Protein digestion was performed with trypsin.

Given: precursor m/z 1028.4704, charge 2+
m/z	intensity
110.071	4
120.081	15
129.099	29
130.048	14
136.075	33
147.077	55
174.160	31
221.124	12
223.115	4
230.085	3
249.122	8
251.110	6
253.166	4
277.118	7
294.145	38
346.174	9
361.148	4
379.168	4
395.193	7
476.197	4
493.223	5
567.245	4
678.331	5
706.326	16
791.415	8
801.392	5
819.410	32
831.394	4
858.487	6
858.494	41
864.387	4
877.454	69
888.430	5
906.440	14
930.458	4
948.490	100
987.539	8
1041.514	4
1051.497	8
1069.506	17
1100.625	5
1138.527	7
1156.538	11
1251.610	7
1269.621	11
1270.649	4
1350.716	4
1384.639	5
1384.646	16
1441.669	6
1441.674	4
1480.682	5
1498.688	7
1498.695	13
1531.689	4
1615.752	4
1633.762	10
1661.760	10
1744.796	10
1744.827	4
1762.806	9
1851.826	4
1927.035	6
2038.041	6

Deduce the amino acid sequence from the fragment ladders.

Neutral mass 2054.926 Da (precursor m/z 1028.4704, 2+).

With water plus a proton (19.018) as the starting point, the y ladder from the C-terminus reads:
y1 147.077: +128.059 = Q
y2 294.145: +147.068 = F
y3 395.193: +101.048 = T
y 1615.752: +1220.559 = unidentified residues
The gap from the last y ion to the whole peptide (MH+) is 440.18, which corresponds to unidentified residues

b ladder from the N-terminus, baseline proton = 1.007:
b 706.326: +705.319 = unidentified residues
b 819.410: +113.084 = L/I
b 906.440: +87.030 = S
b 1069.506: +163.066 = Y
b 1156.538: +87.032 = S
b 1269.621: +113.083 = L/I
b 1384.646: +115.025 = D
b 1441.669: +57.023 = G
b 1498.695: +57.026 = G
b 1661.760: +163.065 = Y
b 1762.806: +101.046 = T
Remaining mass between the last b ion and MH+ - H2O: 275.12 = perhaps F + Q, or K + M(+15.99) (order unknown)

Between the cleavages of b 706.326 and y 1615.752, by the precursor mass: 265.14 = perhaps H + K, or H + Q (order unknown)

Together the steps give {440.18}{265.14}LSYSLDGGYTFQ, with each open stretch written as its mass. L stands for leucine or isoleucine, which have the same mass.

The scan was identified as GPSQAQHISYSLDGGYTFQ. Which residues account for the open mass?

440.18 = GPSQA (calculated 440.202)
265.14 = QH (calculated 265.117)
The whole peptide comes to 2054.933 Da, against 2054.926 measured.

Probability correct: 0.99
Fragment assignments:
mz,ion
110.071,imm. H
120.081,imm. F
130.048,y(1)-NH3
136.075,imm. Y
147.077,y(1)
249.122,int(TF)
277.118,y(2)-NH3
294.145,y(2)
395.193,y(3)
678.331,a(7)
706.326,b(7)
791.415,a(8)
801.392,b(8)-H2O
819.410,b(8)
888.430,b(9)-H2O
906.440,b(9)
1041.514,a(10)
1051.497,b(10)-H2O
1069.506,b(10)
1138.527,b(11)-H2O
1156.538,b(11)
1251.610,b(12)-H2O
1269.621,b(12)
1384.646,b(13)
1441.669,b(14)
1480.682,b(15)-H2O
1498.695,b(15)
1615.752,y(14)
1633.762,a(16)
1661.760,b(16)
1744.796,b(17)-H2O
1762.806,b(17)